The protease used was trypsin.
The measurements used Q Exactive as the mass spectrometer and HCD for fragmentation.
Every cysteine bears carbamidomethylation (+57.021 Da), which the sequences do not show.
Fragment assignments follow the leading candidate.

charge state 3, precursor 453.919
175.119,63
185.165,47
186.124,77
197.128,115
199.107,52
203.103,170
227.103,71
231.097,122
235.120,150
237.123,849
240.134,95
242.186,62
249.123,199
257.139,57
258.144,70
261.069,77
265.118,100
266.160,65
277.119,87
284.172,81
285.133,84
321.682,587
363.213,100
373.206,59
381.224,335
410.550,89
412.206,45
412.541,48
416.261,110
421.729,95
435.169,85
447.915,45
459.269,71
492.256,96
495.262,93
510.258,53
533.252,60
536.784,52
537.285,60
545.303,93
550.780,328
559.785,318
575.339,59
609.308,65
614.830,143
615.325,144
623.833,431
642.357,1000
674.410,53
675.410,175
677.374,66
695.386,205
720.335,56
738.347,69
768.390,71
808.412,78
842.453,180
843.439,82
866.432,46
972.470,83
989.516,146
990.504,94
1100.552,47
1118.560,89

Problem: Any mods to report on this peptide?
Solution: Nope.

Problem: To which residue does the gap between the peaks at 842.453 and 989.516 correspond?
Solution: gap=147.063; residue=phenylalanine (F); residue mass=147.068

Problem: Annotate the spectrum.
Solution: 284.172 is y(2) +HK, 381.224 is y(3) +P, 695.386 is y(6) +GKE, 842.453 is y(7) +F, 421.729 is y(7)++, 989.516 is y(8) +F, 495.262 is y(8)++, 1118.560 is y(9) +E, 559.785 is y(9)++, 623.833 is y(10)++ +K, 242.186 is b(2) +IK, 266.160 is y(2)-H2O, 363.213 is y(3)-H2O, 492.256 is y(4)-H2O, 677.374 is y(6)-H2O, 1100.552 is y(9)-H2O, 550.780 is y(9)-H2O++, 614.830 is y(10)-H2O++, 615.325 is y(10)-NH3++, 447.915 is prec-H2O+++

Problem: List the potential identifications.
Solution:
1. IKEFFGKEPHK (99%)

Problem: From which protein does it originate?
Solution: Chaperone protein DnaK (dnaK, O67118), residues 354 to 364.